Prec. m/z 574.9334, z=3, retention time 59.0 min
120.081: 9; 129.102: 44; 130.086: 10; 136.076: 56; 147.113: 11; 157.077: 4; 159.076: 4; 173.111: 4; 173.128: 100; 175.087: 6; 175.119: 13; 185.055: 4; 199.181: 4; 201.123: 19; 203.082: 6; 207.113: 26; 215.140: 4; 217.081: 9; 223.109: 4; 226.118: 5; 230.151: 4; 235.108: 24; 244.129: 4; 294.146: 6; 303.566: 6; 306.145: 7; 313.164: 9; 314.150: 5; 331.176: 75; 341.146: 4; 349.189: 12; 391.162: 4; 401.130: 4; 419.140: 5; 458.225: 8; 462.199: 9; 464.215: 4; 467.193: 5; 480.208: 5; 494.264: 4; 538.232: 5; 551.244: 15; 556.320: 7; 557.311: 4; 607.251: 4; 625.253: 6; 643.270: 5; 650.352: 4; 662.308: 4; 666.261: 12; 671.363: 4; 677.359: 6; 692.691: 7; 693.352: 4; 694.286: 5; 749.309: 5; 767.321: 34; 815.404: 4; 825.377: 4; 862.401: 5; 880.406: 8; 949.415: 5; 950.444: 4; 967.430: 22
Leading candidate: YAASSYLSLTDSDW[Oxidation]K 90%
Modifications: oxidation on W14
Formula: C77H111N17O28
Calculated mass: 1721.7784 Da
Intensity explained: 55%
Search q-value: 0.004
Ions assigned: 129.102: y1-H2O | 130.086: y1-NH3 | 136.076: immonium Y | 147.113: y1 | 207.113: a2 | 235.108: b2 | 306.145: b3 | 331.176: y2-H2O | 349.189: y2 | 419.140: int(TDSD) | 462.199: b5-H2O | 464.215: y3 | 480.208: b5 | 551.244: y4 | 625.253: b6-H2O | 643.270: b6 | 749.309: y6-H2O | 767.321: y6 | 825.377: b8-H2O | 862.401: y7-H2O | 880.406: y7 | 949.415: y8-H2O | 967.430: y8

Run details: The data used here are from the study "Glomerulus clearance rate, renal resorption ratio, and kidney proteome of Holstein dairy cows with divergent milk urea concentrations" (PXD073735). The biological source of the sample is Bos taurus. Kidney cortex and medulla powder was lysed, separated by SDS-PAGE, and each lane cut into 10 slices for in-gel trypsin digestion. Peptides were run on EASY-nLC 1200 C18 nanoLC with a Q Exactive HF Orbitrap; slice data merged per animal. Protein digestion was performed with trypsin. Tandem mass spectra were obtained on Q Exactive HF.